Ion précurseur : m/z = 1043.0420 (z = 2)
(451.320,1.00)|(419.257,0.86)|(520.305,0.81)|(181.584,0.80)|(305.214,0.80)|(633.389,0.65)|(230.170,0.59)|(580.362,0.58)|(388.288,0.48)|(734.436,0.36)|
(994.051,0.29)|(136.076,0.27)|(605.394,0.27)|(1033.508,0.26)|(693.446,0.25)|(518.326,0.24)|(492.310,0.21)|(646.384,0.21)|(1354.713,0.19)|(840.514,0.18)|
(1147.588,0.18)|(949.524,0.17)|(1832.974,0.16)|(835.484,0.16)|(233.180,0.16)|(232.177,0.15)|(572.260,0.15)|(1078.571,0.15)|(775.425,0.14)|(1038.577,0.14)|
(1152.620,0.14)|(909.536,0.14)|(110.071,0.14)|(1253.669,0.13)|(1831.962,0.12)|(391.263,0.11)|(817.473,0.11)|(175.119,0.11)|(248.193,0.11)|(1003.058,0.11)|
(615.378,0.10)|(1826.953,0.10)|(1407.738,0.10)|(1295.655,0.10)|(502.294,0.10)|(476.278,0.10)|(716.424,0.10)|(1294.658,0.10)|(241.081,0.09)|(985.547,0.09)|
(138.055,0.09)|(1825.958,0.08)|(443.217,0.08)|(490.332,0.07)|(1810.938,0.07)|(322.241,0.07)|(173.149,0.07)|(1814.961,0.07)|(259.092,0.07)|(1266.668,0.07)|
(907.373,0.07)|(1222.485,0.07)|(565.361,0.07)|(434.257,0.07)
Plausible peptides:
1. [TMTpro]-NTITTNES[Phospho]FIEK[TMTpro] (0.99)
Monoisotopic mass: 2084.0688 Da | Precursor mass error: +0.3 ppm | Share of listed intensity explained: 60% | Bond coverage: 11 of 11 | From protein: Vacuolar protein sorting-associated protein 9, putative (PF3D7_0815800, Q8IAZ5) | Protein positions: 997-1008 | Order not fixed by the main ion series: none
Fragment assignments: 451.320 -> y1+, 419.257 -> b1+, 520.305 -> b2+, 305.214 -> cleaved tag, 633.389 -> b3+, 580.362 -> y2+, 734.436 -> b4+, 994.051 -> precursor-H3PO4++, 605.394 -> a3+, 693.446 -> y3+, 492.310 -> a2+, 1354.713 -> y9-H3PO4+, 840.514 -> y4+, 1147.588 -> b8-H3PO4+, 949.524 -> b6+, 835.484 -> b5+, 1078.571 -> b7+, 1038.577 -> y6-H3PO4+, 1152.620 -> y7-H3PO4+, 909.536 -> y5-H3PO4+, 1253.669 -> y8-H3PO4+, 391.263 -> a1+, 817.473 -> b5-H2O+, 615.378 -> b3-H2O+, 1407.738 -> b10-H3PO4+, 1295.655 -> b9-H3PO4+ 13C, 502.294 -> b2-H2O+, 716.424 -> b4-H2O+, 1294.658 -> b9-H3PO4+

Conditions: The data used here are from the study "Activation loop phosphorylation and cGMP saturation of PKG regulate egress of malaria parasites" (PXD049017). The biological material was derived from Plasmodium falciparum 3D7. Conditions of this sample: strain: 3D7; material: schizonts; treatment: compound 2 for 2 h then washout for 15 min; extract: phosphopeptides (SMOAC TiO2 and Fe-NTA), high pH reversed-phase fraction; tmt mix: PKG-GFP control, pkg T695A and pkg T695E lines (rapamycin treated), 3 biological x 2 technical replicates; fraction: 4. Digestion: trypsin. Instrument: Orbitrap Eclipse; fragmentation: HCD.